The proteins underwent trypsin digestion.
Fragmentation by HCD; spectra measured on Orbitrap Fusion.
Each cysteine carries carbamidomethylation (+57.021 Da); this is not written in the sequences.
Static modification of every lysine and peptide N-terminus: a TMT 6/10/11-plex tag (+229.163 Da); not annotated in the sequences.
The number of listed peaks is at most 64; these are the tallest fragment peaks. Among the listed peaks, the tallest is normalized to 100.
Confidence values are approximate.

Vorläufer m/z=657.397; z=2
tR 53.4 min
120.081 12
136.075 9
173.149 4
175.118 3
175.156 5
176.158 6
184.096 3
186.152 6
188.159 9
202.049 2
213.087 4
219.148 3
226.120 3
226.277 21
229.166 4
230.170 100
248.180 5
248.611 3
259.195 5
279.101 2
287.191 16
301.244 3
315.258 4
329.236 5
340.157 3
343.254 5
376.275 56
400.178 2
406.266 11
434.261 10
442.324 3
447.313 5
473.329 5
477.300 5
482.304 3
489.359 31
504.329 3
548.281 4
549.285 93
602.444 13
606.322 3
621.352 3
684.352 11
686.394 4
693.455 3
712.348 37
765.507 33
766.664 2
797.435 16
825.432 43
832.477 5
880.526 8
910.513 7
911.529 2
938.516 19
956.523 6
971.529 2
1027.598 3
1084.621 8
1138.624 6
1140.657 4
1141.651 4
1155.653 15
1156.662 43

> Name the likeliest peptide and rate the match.
#1 GFDYLLK, probability 99%

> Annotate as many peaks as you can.
376.275 y1 | 489.359 y2 | 602.444 y3 | 765.507 y4 | 880.526 y5 | 1027.598 y6 | 287.191 b1 | 434.261 b2 | 549.285 b3 | 712.348 b4 | 825.432 b5 | 938.516 b6 | 259.195 a1 | 406.266 a2 | 684.352 a4 | 797.435 a5 | 120.081 immonium F | 136.075 immonium Y | 230.170 intact tag

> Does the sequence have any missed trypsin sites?
None present.

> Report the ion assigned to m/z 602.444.
mz=602.444; ion=y3; description=the last 3 residues (LLK), charge 1+